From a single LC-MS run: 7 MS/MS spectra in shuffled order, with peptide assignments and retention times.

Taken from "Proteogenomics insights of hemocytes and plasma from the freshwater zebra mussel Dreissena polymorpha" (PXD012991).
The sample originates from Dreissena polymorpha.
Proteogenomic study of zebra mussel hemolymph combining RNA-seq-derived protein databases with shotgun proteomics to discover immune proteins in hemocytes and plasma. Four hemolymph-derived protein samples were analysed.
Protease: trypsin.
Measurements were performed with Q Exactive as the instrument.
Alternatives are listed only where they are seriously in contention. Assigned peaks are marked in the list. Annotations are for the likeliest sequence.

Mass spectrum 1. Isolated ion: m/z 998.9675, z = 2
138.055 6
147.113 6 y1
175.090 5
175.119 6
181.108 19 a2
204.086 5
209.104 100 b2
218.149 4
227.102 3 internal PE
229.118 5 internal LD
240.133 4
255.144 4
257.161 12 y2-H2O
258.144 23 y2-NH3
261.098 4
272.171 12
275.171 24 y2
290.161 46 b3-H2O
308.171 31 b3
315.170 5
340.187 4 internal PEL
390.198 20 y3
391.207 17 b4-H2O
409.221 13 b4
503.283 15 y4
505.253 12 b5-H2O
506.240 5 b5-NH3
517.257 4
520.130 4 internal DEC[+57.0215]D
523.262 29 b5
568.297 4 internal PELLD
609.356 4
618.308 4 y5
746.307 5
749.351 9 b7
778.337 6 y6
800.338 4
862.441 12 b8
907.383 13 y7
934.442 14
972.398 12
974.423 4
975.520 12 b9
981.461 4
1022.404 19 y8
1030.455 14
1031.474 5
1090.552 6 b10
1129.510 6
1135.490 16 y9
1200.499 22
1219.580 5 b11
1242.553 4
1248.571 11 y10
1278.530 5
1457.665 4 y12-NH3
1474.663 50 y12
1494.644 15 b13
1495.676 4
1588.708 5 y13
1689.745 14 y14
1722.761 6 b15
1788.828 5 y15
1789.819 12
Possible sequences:
* HAVTNPELLDEC[+57.0215]DIDQK (0.99)
Recorded at 45.9 min

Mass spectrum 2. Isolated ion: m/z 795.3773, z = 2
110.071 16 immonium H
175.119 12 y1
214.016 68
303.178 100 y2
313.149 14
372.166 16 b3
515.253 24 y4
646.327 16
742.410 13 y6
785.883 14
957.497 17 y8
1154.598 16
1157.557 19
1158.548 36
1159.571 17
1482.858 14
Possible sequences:
* AYHNM[+15.9949]SQVKPDQR (0.99)
Recorded at 10.9 min

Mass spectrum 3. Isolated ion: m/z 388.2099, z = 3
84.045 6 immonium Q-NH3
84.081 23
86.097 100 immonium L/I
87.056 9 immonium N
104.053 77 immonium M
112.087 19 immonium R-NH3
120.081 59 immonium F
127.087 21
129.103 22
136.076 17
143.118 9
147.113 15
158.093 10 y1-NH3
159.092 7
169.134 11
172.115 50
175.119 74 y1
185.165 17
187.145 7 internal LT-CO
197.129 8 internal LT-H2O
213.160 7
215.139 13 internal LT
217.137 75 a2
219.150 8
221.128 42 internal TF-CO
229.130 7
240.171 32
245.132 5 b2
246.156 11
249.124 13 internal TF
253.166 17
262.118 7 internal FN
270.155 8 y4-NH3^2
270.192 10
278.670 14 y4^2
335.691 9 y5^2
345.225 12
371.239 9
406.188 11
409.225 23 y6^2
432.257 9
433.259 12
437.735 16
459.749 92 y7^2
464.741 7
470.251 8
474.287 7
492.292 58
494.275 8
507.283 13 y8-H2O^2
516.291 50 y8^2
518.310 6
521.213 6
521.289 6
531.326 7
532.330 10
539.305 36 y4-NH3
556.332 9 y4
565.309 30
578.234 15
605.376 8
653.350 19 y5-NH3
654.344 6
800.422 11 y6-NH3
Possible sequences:
* MLTFNPQRR (0.99)
Recorded at 35.7 min

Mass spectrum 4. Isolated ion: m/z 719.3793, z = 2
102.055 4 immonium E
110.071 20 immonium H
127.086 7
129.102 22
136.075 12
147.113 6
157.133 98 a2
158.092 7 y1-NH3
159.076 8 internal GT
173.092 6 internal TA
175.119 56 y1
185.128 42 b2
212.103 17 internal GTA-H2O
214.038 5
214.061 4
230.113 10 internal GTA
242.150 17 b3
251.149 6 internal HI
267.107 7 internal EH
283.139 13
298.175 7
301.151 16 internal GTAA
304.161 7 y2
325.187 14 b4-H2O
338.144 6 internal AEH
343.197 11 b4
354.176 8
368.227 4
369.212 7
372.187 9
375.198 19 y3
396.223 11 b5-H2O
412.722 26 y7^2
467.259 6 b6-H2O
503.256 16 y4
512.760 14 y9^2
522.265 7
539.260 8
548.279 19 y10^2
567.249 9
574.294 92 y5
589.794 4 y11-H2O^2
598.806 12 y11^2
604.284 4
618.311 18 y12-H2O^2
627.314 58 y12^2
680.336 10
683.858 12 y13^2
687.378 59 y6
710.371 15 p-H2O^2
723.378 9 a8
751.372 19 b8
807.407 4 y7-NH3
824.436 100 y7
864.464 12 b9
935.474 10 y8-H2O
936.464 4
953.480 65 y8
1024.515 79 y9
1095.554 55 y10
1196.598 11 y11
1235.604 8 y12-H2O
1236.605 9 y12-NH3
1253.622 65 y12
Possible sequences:
* AIGTAAEHIAQAER (0.99)
Recorded at 33.8 min

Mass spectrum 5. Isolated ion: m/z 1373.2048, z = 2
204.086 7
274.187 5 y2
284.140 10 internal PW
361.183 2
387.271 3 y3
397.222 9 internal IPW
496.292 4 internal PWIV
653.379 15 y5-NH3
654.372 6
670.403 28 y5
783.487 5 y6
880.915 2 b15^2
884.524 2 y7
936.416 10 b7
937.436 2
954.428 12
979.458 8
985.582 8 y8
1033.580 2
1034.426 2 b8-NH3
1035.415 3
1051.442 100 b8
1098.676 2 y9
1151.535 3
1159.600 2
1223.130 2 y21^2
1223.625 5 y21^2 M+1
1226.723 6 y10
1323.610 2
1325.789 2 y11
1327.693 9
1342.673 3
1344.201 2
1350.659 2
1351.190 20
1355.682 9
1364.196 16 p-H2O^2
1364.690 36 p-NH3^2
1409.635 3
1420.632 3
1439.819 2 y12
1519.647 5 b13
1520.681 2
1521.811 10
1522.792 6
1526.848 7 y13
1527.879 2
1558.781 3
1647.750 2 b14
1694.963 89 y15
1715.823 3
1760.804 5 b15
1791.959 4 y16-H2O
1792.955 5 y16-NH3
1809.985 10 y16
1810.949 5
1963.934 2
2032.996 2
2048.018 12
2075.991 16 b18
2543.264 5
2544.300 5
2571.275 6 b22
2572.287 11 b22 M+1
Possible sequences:
* WNGYC[+57.0215]VRDPASNVQITTIPWIVR (0.99)
Recorded at 78.4 min

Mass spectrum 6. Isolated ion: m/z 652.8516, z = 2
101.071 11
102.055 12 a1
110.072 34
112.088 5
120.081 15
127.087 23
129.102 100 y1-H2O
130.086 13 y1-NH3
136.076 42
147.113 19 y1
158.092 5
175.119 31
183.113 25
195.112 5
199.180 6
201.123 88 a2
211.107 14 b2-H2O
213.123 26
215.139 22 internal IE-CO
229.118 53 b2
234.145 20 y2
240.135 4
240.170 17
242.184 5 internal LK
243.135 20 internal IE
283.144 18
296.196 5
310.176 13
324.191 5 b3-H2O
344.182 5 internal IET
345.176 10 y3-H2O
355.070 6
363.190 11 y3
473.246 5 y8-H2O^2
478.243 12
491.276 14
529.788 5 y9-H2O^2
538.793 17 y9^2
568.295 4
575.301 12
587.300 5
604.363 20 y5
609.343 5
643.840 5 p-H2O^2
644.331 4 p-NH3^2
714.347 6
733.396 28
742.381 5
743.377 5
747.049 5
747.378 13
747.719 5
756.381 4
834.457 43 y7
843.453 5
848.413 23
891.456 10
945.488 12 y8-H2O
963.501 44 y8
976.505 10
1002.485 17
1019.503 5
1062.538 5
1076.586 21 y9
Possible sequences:
* EVIETELKESK (0.99)
Recorded at 31.9 min

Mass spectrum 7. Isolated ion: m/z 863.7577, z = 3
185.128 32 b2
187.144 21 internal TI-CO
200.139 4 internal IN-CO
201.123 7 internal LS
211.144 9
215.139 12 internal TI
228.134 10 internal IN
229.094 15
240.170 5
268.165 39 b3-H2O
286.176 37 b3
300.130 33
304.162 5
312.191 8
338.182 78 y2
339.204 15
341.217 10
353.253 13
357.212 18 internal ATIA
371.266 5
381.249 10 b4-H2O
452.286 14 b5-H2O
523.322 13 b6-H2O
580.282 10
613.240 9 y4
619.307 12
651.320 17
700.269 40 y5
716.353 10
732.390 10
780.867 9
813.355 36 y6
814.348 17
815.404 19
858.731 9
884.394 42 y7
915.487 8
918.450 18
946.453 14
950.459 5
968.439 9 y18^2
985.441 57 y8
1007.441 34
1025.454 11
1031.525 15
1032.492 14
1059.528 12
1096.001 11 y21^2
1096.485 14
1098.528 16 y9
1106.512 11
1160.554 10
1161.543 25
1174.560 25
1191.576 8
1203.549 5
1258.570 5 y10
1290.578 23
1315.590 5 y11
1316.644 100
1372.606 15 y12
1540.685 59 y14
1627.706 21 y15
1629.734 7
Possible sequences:
* LATIAAINGHSPAGGC[+57.0215]LTALSC[+57.0215]DYR (0.99)
Recorded at 65.2 min